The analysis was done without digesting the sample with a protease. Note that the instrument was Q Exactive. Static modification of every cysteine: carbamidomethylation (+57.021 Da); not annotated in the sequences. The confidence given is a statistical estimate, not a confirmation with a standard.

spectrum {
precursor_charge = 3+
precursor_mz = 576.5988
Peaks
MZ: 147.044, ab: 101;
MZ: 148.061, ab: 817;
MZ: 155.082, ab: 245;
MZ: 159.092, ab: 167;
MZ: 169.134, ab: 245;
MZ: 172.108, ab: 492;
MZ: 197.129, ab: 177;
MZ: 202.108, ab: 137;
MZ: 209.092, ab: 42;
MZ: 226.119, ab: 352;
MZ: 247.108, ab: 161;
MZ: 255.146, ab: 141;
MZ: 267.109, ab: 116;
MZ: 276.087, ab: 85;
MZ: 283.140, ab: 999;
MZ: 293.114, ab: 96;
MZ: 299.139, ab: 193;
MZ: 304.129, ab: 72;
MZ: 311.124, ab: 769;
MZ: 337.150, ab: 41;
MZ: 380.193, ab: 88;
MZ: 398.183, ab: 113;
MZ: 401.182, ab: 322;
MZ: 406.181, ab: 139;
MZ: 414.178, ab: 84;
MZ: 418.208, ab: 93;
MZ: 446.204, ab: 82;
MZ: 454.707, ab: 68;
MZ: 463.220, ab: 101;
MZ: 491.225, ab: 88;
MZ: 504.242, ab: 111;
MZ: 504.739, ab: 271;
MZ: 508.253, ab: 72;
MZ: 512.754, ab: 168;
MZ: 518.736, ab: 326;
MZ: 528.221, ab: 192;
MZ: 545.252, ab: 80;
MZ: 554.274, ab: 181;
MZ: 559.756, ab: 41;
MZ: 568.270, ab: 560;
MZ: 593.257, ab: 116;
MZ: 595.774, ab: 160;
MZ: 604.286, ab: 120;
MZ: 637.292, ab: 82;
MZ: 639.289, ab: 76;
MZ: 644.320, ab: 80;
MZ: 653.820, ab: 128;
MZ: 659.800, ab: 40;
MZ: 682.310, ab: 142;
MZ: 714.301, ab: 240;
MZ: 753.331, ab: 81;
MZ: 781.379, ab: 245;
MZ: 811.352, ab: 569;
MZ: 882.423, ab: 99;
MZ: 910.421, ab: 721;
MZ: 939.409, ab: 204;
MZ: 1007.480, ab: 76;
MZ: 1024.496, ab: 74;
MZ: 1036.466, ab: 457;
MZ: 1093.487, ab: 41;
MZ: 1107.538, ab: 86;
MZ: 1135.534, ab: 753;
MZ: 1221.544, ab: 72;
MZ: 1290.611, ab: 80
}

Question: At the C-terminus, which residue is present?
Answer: Glutamate, symbol E.

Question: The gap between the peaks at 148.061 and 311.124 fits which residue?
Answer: They sit 163.063 apart, and that matches tyrosine (Y) (residue mass 163.063).

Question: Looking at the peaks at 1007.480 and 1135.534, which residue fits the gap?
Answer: The match is glutamine (Q): gap 128.054, residue mass 128.059.

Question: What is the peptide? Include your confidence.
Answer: VPWNFHEPQPGQYE
Confidence in the match: very high, 99%

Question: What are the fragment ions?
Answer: 148.061 -> y1 +E | 311.124 -> y2 +Y | 593.257 -> y5 +PGQ | 197.129 -> b2 +VP | 644.320 -> b5 +WNF | 781.379 -> b6 +H | 910.421 -> b7 +E | 1007.480 -> b8 +P | 504.242 -> b8^2 | 1135.534 -> b9 +Q | 568.270 -> b9^2 | 293.114 -> y2-H2O | 559.756 -> b9-NH3^2 | 169.134 -> a2 | 882.423 -> a7 | 1107.538 -> a9 | 283.140 -> int(QPG) | 380.193 -> int(PQPG) | 398.183 -> int(PWN) | 414.178 -> int(FHE) | 446.204 -> int(PGQY) | 508.253 -> int(PQPGQ) | 528.221 -> int(NFHE) | 545.252 -> int(PWNF) | 682.310 -> int(PWNFH) | 811.352 -> int(PWNFHE) | 159.092 -> immonium W

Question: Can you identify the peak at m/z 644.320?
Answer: m/z 644.320 is b5: the first 5 residues (VPWNF), charge 1+.